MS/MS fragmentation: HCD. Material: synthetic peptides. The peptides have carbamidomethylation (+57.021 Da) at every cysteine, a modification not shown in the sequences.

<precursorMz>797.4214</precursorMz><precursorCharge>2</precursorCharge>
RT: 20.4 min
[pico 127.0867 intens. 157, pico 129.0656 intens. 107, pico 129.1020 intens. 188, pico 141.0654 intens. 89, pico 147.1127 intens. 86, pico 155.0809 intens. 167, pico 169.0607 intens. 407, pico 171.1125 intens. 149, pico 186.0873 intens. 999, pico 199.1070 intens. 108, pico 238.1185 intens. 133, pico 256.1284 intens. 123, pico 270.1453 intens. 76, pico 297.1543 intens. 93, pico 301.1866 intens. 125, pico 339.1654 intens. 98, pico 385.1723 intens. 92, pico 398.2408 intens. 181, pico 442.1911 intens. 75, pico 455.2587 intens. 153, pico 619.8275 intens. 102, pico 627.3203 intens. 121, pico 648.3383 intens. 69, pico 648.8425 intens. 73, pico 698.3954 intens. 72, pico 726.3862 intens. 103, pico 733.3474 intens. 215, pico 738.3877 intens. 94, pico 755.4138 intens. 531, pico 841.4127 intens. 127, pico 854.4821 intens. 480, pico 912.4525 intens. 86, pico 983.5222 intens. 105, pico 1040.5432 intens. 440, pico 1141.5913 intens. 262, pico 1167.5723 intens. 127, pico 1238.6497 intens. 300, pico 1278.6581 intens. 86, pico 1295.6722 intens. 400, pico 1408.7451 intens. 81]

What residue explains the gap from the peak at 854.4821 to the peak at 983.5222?
Between the peaks lies a gap of 129.0401, matching glutamate (E), for which the residue mass is 129.0426.

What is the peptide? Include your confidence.
* GQIGPTGEVGSRGPPGK - 0.99

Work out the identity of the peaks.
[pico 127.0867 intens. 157 internal GP-CO, pico 129.0656 intens. 107 none, pico 129.1020 intens. 188 y1-H2O, pico 141.0654 intens. 89 none, pico 147.1127 intens. 86 y1, pico 155.0809 intens. 167 internal GP, pico 169.0607 intens. 407 b2-NH3, pico 171.1125 intens. 149 internal IG, pico 186.0873 intens. 999 b2, pico 199.1070 intens. 108 internal PT, pico 238.1185 intens. 133 internal GPT-H2O, pico 256.1284 intens. 123 internal GPT, pico 270.1453 intens. 76 none, pico 297.1543 intens. 93 none, pico 301.1866 intens. 125 y3, pico 339.1654 intens. 98 b4-NH3, pico 385.1723 intens. 92 internal PTGE, pico 398.2408 intens. 181 y4, pico 442.1911 intens. 75 none, pico 455.2587 intens. 153 y5, pico 619.8275 intens. 102 y13^2+, pico 627.3203 intens. 121 none, pico 648.3383 intens. 69 y14^2+, pico 648.8425 intens. 73 y14^2+ M+1, pico 698.3954 intens. 72 y7, pico 726.3862 intens. 103 none, pico 733.3474 intens. 215 none, pico 738.3877 intens. 94 y8-NH3, pico 755.4138 intens. 531 y8, pico 841.4127 intens. 127 none, pico 854.4821 intens. 480 y9, pico 912.4525 intens. 86 none, pico 983.5222 intens. 105 y10, pico 1040.5432 intens. 440 y11, pico 1141.5913 intens. 262 y12, pico 1167.5723 intens. 127 none, pico 1238.6497 intens. 300 y13, pico 1278.6581 intens. 86 y14-NH3, pico 1295.6722 intens. 400 y14, pico 1408.7451 intens. 81 y15]

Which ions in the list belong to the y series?
y1, y3, y4, y5, y7, y8, y9, y10, y11, y12, y13, y14 and y15.

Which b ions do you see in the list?
b2.

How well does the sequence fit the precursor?
The m/z calculates to 797.4208, so the error is +0.7 ppm.

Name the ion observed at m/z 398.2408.
m/z 398.2408 is labelled y4, which refers to the last 4 residues (PPGK), charge 1+.